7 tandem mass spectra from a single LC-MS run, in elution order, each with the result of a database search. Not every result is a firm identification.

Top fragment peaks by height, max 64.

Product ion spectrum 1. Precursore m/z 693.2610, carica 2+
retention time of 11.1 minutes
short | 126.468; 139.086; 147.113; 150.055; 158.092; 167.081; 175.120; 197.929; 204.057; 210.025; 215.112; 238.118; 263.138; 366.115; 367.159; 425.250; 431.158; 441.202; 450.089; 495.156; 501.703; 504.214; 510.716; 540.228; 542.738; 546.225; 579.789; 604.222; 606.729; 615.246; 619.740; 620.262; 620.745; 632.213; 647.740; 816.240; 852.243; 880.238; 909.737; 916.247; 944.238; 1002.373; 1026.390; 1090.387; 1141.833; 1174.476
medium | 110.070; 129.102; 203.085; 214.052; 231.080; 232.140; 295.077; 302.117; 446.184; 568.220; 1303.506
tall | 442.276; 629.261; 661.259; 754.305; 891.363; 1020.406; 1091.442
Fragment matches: no ion series assigned
Suggested sequence: no reliable match

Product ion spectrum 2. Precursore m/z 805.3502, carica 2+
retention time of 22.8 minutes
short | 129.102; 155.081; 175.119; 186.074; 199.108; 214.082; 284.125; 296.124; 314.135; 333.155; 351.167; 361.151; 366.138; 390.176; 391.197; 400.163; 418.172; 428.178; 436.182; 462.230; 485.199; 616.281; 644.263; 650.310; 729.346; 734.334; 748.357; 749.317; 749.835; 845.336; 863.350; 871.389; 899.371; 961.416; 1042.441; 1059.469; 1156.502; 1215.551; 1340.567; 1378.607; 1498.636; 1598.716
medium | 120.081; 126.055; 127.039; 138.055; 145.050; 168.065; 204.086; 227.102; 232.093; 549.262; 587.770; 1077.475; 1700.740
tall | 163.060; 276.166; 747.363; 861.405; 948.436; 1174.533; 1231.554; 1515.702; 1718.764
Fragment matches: no ion series assigned
Suggested sequence: none found
Part of the spectrum fits: SGSFGPESNPTSADTR (2+, m/z 805.36): y1 175.119, b3 232.093, y2 276.166, b5 436.182, y4 462.230, y5 549.262, y6 650.310, y7 747.363, y8 861.405, b9 863.350, y9 948.436, y10 1077.475, y11 1174.533, y12 1231.554

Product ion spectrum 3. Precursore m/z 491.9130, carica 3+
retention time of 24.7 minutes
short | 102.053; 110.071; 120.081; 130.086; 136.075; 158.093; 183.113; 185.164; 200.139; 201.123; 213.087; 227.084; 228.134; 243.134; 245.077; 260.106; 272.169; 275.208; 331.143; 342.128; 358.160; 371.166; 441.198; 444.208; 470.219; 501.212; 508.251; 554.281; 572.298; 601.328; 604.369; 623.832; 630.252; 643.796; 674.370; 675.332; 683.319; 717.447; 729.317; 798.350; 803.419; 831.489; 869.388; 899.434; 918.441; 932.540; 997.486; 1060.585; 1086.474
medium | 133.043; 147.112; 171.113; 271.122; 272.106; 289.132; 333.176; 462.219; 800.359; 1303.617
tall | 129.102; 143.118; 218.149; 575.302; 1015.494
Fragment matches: no ion series assigned
Suggested sequence: unknown

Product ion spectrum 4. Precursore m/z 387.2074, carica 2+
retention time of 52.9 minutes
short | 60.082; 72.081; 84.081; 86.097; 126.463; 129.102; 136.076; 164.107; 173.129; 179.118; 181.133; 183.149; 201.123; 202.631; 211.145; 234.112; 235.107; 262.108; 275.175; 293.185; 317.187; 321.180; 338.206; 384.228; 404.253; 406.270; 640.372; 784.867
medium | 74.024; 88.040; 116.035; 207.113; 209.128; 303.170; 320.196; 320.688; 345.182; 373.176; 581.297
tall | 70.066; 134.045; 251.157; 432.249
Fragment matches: no ion series assigned
Suggested sequence: no confident match

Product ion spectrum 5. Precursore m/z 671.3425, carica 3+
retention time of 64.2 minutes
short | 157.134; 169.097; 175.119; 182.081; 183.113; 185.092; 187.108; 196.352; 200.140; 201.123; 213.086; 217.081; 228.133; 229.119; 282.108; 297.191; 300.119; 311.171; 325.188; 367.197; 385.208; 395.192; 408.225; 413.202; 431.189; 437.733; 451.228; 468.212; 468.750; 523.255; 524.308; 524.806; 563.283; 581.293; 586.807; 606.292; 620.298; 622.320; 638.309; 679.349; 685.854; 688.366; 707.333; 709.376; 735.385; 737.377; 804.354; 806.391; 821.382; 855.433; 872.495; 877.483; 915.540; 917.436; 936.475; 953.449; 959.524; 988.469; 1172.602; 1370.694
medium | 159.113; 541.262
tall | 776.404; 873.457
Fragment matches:
159.113 → a2
169.097 → b2-H2O
175.119 → y1
183.113 → int(SL-H2O)
185.092 → int(PD-CO)
187.108 → b2
201.123 → int(SL)
213.086 → int(PD)
217.081 → int(TD)
228.133 → int(AGV)
282.108 → int(PDS-H2O)
300.119 → int(PDS)
325.188 → int(PAGV)
413.202 → int(PDSL)
468.212 → b5-H2O
541.262 → int(PAGVTD)
581.293 → b6-H2O
679.349 → y6
776.404 → y7
873.457 → y8
Suggested sequence: SVPDSLPAGVTDPPGSFNVR
Certainty: 0.90

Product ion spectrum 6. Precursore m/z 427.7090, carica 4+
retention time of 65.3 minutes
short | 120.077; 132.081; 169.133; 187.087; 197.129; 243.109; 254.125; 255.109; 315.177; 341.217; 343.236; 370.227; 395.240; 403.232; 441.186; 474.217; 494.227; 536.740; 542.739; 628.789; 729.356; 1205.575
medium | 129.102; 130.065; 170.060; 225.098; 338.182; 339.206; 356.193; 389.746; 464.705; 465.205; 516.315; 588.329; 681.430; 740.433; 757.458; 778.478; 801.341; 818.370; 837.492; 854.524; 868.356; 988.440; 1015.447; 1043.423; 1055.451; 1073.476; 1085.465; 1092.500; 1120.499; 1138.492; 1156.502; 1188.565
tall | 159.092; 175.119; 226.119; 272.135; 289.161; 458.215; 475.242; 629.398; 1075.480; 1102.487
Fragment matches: no ion series assigned
Suggested sequence: unassigned

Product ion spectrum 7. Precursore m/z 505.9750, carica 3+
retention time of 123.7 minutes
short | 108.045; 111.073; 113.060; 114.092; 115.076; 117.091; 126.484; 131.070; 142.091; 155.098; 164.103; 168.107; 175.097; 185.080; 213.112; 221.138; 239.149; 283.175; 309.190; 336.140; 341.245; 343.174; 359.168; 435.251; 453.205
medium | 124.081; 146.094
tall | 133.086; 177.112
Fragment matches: no ion series assigned
Suggested sequence: unknown

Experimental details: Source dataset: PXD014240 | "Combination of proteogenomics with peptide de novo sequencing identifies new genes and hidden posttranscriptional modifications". The sample was obtained from Sordaria macrospora. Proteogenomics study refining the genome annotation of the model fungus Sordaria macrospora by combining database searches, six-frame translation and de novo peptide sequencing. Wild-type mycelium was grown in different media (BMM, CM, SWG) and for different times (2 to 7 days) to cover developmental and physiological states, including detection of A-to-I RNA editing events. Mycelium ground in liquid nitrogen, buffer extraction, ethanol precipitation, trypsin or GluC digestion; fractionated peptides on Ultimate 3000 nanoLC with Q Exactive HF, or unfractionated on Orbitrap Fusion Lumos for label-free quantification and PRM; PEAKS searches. Experimental condition: strain: R19027 (wild type); genotype: wild type; genome: PRJNA391581; material: mycelium; time: 7 days; medium: BMM liquid medium; method: trypsin digestion, pH 8. The protease here was trypsin.